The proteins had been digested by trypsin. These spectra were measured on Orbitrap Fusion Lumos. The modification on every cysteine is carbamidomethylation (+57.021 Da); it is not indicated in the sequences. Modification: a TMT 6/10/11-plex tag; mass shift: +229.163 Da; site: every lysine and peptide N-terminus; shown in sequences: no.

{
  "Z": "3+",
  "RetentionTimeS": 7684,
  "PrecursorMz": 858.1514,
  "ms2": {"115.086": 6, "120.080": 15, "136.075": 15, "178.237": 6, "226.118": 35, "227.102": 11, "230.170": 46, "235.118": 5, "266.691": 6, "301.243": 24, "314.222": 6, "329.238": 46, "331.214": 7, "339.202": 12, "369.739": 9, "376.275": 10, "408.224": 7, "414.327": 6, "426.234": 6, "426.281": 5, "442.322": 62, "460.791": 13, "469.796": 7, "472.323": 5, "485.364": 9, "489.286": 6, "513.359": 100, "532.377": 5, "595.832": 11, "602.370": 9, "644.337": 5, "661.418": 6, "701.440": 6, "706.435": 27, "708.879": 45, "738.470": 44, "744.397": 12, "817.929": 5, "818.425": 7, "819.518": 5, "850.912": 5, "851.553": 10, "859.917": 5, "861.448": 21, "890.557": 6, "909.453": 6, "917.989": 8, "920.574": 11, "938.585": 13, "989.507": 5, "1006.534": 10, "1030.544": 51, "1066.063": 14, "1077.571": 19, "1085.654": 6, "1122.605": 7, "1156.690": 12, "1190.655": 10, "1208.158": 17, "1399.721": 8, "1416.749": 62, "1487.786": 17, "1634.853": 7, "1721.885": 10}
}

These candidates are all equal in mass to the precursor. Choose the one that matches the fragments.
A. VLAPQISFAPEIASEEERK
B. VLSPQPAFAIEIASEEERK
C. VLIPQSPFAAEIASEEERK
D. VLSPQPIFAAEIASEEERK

A, which is VLAPQISFAPEIASEEERK.

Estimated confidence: 99%
Matched peaks: 120.080 is immonium F, 226.118 is internal PQ, 227.102 is internal PE, 230.170 is intact tag, 266.691 is y2++, 301.243 is a1+, 329.238 is b1+, 331.214 is y3++, 339.202 is internal PQI, 376.275 is y1+, 414.327 is a2+, 426.234 is internal PQIS, 442.322 is b2+, 485.364 is a3+, 513.359 is b3+, 532.377 is y2+, 595.832 is y8++, 644.337 is internal PQISFA, 661.418 is y3+, 708.879 is y10++, 738.470 is b5+, 744.397 is y11++, 817.929 is y12++, 818.425 is y12++ 13C, 851.553 is b6+, 861.448 is y13++, 917.989 is y14++, 920.574 is b7-H2O+, 938.585 is b7+, 989.507 is y6-NH3+, 1006.534 is y6+, 1030.544 is y16++, 1066.063 is y17++, 1077.571 is y7+, 1085.654 is b8+, 1122.605 is y18++, 1156.690 is b9+, 1190.655 is y8+, 1399.721 is y10-NH3+, 1416.749 is y10+, 1487.786 is y11+, 1634.853 is y12+, 1721.885 is y13+
Looks chimeric with: TTGIVM[Oxidation]DSGDGVTHTVPIYEGYALPHAILR (4+, m/z 857.95): 472.323 is y4+, 489.286 is b3+, 602.370 is b4+, 701.440 is b5+, 706.435 is y6+, 819.518 is y7+, 890.557 is y8+